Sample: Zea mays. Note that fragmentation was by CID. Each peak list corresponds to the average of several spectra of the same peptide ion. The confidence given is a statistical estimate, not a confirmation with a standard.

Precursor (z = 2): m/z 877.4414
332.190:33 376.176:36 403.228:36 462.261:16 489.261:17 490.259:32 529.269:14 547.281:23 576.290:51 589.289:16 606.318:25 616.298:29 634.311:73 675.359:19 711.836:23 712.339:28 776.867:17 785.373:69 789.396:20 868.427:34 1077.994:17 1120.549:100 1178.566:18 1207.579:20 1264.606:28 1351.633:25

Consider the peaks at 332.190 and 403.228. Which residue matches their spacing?
The spacing of 71.038 matches alanine (A), whose residue mass is 71.037.

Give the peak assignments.
332.190 is b3, 376.176 is y4, 403.228 is b4, 462.261 is a5, 489.261 is y5, 490.259 is b5, 529.269 is b6-H2O, 547.281 is b6, 576.290 is y6, 606.318 is a7, 616.298 is b7-H2O, 634.311 is b7, 675.359 is y7, 711.836 is y15++, 712.339 is y15++ M+1, 785.373 is y16++, 789.396 is y8, 868.427 is precursor-H2O++, 1120.549 is y11, 1178.566 is b12, 1207.579 is y12, 1264.606 is y13, 1351.633 is y14

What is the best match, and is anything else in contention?
AIFASGSPFSNVSLGN[Deamidated]GK
Probability: 99%

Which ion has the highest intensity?
The identity of the m/z 1120.549 peak is y11: the last 11 residues (PFSNVSLGNGK), charge 1+.

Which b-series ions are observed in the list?
b3, b4, b5, b6, b7 and b12.